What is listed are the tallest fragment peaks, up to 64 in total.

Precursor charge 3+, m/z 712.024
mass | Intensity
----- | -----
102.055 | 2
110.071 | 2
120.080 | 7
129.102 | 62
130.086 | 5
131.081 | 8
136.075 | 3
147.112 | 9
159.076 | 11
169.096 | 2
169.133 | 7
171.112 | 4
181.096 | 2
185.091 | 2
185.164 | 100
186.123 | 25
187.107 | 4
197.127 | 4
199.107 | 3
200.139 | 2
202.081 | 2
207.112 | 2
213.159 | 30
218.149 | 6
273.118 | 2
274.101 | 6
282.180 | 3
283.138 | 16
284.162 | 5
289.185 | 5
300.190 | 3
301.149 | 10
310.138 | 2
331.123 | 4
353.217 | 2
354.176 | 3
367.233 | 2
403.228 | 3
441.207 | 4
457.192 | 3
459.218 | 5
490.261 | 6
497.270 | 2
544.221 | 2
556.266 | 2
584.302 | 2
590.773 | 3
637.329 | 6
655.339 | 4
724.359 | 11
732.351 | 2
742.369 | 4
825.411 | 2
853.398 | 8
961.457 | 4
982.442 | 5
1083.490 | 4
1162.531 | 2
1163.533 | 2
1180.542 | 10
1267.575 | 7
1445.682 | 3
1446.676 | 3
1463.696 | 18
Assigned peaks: 185.16 = a2; 129.10 = y1-H2O; 213.16 = b2; 186.12 = internal GK; 1463.70 = y14; 159.08 = internal SA; 724.36 = y7; 1180.54 = y11; 301.15 = internal DGK; 147.11 = y1; 853.40 = y8; 131.08 = internal SA-CO; 120.08 = imm. F; 169.13 = internal PV-CO; 1267.58 = y12; 490.26 = y5; 637.33 = y6; 274.10 = internal SAD; 218.15 = y2; 130.09 = y1-NH3; 289.19 = y3; 982.44 = y9; 197.13 = internal PV; 331.12 = internal SADG; 961.46 = y19++; 1083.49 = y10; 171.11 = internal PT-CO; 187.11 = internal VS; 590.77 = y11++; 282.18 = b3-H2O; 300.19 = b3; 403.23 = y4; 1446.68 = y14-NH3; 199.11 = internal PT; 1445.68 = y14-H2O; 457.19 = internal PTEE; 181.10 = internal PT-H2O; 273.12 = internal SNA; 102.06 = imm. E; 169.10 = internal VS-H2O; 1163.53 = y11-H2O 13C; 544.22 = internal PTEES; 200.14 = y2-H2O; 1162.53 = y11-H2O; 185.09 = internal SP; 732.35 = y14++; 202.08 = internal SN; 353.22 = b4-H2O
Interpretation: LVSADGKPVSPTEESFSNAAK (prob. 0.99)
Modified residues: none
Bond coverage: 15 of 20
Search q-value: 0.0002

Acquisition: The digesting enzyme was trypsin. Spectra from Q Exactive HF, fragmentation method HCD.